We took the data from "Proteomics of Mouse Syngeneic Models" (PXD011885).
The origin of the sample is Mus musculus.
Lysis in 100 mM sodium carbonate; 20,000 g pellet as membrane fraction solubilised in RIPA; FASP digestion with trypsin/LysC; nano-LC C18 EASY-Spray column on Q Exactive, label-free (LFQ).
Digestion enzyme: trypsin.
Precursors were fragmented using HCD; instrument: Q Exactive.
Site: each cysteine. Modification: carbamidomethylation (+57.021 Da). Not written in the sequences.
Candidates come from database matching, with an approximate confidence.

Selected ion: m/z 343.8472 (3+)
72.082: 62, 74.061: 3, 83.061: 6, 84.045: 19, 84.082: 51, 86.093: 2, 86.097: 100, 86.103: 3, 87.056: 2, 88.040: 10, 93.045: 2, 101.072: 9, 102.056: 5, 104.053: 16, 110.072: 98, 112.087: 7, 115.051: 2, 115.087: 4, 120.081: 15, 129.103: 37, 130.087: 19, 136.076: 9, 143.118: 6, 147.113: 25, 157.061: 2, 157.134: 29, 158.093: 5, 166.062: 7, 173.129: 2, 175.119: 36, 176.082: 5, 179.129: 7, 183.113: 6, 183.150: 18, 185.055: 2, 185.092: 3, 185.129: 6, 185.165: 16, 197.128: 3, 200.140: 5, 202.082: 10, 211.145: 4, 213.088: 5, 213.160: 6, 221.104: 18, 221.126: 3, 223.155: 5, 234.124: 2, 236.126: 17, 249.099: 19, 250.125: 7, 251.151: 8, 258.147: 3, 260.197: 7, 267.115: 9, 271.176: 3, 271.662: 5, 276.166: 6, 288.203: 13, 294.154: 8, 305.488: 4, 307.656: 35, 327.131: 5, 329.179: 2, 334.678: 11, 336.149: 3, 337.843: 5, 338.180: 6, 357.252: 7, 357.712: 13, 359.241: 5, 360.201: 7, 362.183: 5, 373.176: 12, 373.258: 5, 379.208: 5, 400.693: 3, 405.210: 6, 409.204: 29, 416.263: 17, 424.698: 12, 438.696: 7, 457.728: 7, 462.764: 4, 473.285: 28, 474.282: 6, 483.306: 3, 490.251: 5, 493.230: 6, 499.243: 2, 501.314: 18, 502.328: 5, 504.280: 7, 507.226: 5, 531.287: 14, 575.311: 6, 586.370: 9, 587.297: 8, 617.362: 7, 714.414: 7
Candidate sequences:
- (-17.03)-QHIHDGALR: 0.99
Monoisotopic mass: 1028.5152 Da | Precursor mass error: +4.5 ppm | Explained intensity: 35% | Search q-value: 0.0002 | Protein's organism: Mus musculus
Fragment annotation: 84.045 [a1] | 86.097 [imm(L/I)] | 88.040 [imm(D)] | 101.072 [imm(Q)] | 110.072 [imm(H)] | 112.087 [imm(R-NH3)] | 158.093 [y1-NH3] | 175.119 [y1] | 221.104 [a2] | 249.099 [b2] | 250.125 [b4^2+] | 271.176 [y2-NH3] | 288.203 [y2] | 334.678 [y6^2+] | 336.149 [b6^2+] | 337.843 [parent-H2O^3+] | 338.180 [parent-H2O^3+ isotope] | 359.241 [y3] | 362.183 [b3] | 416.263 [y4] | 499.243 [b4] | 531.287 [y5]